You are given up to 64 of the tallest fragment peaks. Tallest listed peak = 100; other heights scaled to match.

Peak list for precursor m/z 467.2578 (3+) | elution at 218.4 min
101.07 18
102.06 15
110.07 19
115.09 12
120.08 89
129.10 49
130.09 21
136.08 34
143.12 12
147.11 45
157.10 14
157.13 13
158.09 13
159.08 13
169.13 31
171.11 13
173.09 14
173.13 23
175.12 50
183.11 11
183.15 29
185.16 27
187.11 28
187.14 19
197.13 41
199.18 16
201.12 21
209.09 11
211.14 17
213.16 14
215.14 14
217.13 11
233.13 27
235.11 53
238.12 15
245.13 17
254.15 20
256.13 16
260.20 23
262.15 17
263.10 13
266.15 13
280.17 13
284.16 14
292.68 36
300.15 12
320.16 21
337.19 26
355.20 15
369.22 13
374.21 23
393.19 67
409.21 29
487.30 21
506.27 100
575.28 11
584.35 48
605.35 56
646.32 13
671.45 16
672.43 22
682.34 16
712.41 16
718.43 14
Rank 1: EPVTPSALVLMSR
Reliability: 0.99
Other possibilities: none close
Mods: none
Mass error: -1.8 ppm
Cleavages seen: 6 of 12
Protein: Aurora kinase B (AURKB, Q96GD4)
Protein's organism: Homo sapiens
Precursor neutral mass: 1398.752 Da
Order not shown by the fragments: E1-A7
Peak labels: 102.06: a(1), 158.09: y(1)-NH3, 175.12: y(1), 209.09: b(2)-H2O, 238.12: internal PSA-H2O, 245.13: y(2)-NH3, 256.13: internal PSA, 262.15: y(2), 369.22: internal PSAL, 393.19: y(3), 409.21: b(4)-H2O, 506.27: y(4), 605.35: y(5), 682.34: b(7), 718.43: y(6)

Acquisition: The sample was taken from Homo sapiens. Single-run proteomic profiling of ovarian cancer cell lines, immortalized ovarian surface epithelial cells, primary fallopian tube epithelial cells and high-grade serous ovarian tumours. Cell lines fall into epithelial, clear cell and mesenchymal proteome groups, compared with tumour tissue. Experimental condition: material: cell line; strain: TYKNUCP. Enzymatic digestion was performed using trypsin. Fragmentation technique: HCD.